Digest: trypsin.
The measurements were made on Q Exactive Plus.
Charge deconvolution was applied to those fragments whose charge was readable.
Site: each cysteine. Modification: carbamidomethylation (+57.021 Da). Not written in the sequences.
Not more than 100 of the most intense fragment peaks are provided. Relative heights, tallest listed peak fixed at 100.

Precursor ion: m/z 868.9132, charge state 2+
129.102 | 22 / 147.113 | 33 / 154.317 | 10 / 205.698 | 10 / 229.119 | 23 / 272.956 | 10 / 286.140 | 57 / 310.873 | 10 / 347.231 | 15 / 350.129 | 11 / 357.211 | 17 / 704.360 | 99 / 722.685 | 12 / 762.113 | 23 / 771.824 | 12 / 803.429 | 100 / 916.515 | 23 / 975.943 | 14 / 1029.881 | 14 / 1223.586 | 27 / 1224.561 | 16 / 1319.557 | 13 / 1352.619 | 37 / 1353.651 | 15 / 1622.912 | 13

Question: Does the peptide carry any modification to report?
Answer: Yes, the following: oxidation on M7.

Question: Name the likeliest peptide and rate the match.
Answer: VEGVECM[Oxidation]IVGNDATVK - 0.99

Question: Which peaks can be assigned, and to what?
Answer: y1-H2O = 129.102 | y1 = 147.113 | b2 = 229.119 | b3 = 286.140 | y3 = 347.231 | y7 = 704.360 | y8 = 803.429 | y9 = 916.515 | y11 = 1223.586 | b12 = 1319.557 | y12 = 1352.619

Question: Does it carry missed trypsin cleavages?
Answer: None present.

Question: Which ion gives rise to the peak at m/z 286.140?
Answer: What appears at m/z 286.140 is b3, namely the first 3 residues (VEG), charge 1+.

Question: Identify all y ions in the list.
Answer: y1, y3, y7, y8, y9, y11 and y12.

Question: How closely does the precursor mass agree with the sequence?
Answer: A theoretical m/z of 868.9133 puts the error at -0.1 ppm.